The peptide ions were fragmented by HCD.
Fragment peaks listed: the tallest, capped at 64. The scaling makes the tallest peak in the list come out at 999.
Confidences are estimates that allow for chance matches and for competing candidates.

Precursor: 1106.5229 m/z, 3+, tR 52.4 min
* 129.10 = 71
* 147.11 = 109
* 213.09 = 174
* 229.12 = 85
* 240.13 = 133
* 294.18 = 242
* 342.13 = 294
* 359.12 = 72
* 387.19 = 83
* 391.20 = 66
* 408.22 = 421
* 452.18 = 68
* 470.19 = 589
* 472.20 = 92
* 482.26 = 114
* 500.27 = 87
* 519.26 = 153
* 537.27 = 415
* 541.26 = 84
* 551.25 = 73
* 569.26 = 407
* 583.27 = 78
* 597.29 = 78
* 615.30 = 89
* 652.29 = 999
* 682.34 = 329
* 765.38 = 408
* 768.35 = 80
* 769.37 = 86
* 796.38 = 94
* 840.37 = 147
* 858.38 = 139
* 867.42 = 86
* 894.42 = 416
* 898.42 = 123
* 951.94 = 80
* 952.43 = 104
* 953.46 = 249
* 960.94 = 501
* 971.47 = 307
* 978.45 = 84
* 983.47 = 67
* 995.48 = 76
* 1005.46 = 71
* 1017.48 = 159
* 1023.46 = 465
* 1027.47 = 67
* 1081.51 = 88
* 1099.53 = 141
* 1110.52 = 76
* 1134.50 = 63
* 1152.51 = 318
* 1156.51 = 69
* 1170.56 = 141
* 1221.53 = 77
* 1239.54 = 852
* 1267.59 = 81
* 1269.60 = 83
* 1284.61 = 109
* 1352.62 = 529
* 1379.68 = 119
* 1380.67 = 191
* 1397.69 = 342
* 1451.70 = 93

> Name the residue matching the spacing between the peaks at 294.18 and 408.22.
A gap of 114.04 fits asparagine (N), residue mass 114.04.

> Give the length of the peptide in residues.
Its length is 29 residues.

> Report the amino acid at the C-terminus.
The residue is lysine (K).

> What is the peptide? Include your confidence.
#1 GTVELDDQIQANLPDEQVLSEEEIDENFK 99%

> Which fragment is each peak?
129.10	y1-H2O
147.11	y1
213.09	internal-PD
229.12	internal-VE
240.13	b3-H2O
294.18	y2
342.13	internal-PDE
359.12	internal-DDQ
387.19	b4
391.20	y3-NH3
408.22	y3
470.19	internal-PDEQ
472.20	internal-LDDQ
482.26	b5-H2O
500.27	b5
519.26	y4-H2O
537.27	y4
569.26	internal-PDEQV
597.29	b6-H2O
615.30	b6
652.29	y5
682.34	internal-PDEQVL
765.38	y6
840.37	b8-H2O
858.38	b8
894.42	y7
951.94	y16-H2O(2+)
952.43	y16-NH3(2+)
953.46	b9-H2O
960.94	y16(2+)
971.47	b9
1005.46	y8-H2O
1017.48	y17(2+)
1023.46	y8
1081.51	b10-H2O
1099.53	b10
1134.50	y9-H2O
1152.51	y9
1170.56	b11
1221.53	y10-H2O
1239.54	y10
1267.59	b12-NH3
1284.61	b12
1352.62	y11
1379.68	b13-H2O
1380.67	b13-NH3
1397.69	b13
1451.70	y12

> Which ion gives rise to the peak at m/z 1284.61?
m/z 1284.61 is labelled b12, which refers to the first 12 residues (GTVELDDQIQAN), charge 1+.

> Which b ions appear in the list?
b4, b5, b6, b8, b9, b10, b11, b12 and b13.

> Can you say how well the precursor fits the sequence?
The calculated value is m/z 1106.5230, and the resulting error is -0.1 ppm.